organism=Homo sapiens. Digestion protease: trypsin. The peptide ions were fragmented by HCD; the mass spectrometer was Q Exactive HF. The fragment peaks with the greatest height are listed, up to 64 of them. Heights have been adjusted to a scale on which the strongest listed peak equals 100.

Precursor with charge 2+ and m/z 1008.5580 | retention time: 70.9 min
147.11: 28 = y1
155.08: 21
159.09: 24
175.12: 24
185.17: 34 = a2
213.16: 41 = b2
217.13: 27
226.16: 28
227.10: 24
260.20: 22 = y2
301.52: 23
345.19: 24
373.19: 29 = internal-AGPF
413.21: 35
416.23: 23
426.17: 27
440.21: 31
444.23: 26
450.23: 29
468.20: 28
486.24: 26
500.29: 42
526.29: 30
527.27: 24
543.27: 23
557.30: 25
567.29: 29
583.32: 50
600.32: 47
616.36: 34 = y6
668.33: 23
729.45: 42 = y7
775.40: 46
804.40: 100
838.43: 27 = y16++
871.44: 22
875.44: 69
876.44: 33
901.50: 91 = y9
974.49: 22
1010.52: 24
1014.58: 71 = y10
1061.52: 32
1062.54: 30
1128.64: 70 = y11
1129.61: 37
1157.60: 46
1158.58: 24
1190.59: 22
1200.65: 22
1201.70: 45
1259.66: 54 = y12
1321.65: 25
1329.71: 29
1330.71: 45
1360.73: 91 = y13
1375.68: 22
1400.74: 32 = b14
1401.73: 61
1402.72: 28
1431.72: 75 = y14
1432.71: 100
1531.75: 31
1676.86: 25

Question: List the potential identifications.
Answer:
1) VLAGPFATMNLGDLGAEVIK, probability 0.99

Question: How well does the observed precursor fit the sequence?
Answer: That is an error of +12.5 ppm, since the calculated m/z is 1008.5454.

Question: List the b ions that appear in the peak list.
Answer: b2 and b14.